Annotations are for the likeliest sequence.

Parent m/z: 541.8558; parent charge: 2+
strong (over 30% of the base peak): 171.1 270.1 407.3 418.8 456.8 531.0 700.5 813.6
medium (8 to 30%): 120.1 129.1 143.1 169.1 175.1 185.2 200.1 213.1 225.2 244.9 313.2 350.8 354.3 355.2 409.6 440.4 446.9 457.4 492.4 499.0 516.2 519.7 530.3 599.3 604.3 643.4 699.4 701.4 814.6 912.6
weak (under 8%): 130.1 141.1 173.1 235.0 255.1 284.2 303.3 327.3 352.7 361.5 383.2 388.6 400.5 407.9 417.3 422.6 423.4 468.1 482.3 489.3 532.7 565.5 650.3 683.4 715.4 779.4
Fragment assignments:
mz,ion
175.1,y1+
303.3,y2+
417.3,y3+
530.3,y4+
643.4,y5+
700.5,y6+
350.8,y6++
813.6,y7+
407.3,y7++
912.6,y8+
456.8,y8++
492.4,y9++
171.1,b2+
270.1,b3+
383.2,b4+
440.4,b5+
683.4,y6-NH3+
143.1,a2+
355.2,a4+
701.4,y6+ isotope
814.6,y7+ isotope
First choice: VAVLGILNKR
Probability: 0.99
Lower-ranked matches: none
Modified residues: none | Elemental formula: C49H91N15O12 | Theoretical neutral mass: 1081.6972 Da | Mass error: -0.1 ppm | Matched intensity: 52% | Bonds covered: 9 of 9 | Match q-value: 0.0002 | Observed mass: 1081.697 Da | Residues the ladder does not order: none

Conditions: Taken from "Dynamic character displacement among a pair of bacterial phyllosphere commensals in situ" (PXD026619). Species in the dataset: Rhizobium sp. Leaf68 and Sphingomonas sp. Leaf257. Digestion enzyme: trypsin. Measured on Orbitrap Fusion (HCD). Low-resolution MS/MS; allow 0.5 m/z on fragment masses.